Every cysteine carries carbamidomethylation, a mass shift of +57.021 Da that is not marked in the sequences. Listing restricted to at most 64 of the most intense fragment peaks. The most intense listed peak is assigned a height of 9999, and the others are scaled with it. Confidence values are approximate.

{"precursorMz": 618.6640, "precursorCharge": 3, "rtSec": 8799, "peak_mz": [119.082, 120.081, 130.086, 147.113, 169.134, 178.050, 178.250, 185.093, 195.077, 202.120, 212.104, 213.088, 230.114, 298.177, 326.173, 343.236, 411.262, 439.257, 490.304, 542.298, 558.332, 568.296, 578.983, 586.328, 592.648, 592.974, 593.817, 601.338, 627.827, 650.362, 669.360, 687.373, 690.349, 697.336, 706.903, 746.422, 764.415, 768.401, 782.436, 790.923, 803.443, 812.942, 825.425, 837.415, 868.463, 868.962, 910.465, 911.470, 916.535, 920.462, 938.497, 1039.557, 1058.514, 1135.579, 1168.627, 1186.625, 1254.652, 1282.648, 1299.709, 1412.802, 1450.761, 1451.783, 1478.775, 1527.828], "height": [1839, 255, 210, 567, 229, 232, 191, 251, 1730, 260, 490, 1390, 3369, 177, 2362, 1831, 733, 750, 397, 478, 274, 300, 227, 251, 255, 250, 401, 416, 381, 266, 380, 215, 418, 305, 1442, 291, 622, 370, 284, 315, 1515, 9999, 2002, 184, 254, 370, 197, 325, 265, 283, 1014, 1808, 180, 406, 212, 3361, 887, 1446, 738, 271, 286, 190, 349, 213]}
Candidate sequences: none found

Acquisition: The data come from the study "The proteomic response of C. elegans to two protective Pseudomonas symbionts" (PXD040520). The sample is from Caenorhabditis elegans. Conditions of this sample: material: whole body; genotype: wild type; treatment: Pseudomonas lurida MYb11; time: 12 h post L4 (young adult); medium: peptone-free medium plates. Cleaved with trypsin. Instrument used: Orbitrap Fusion Lumos. Fragmentation used: HCD.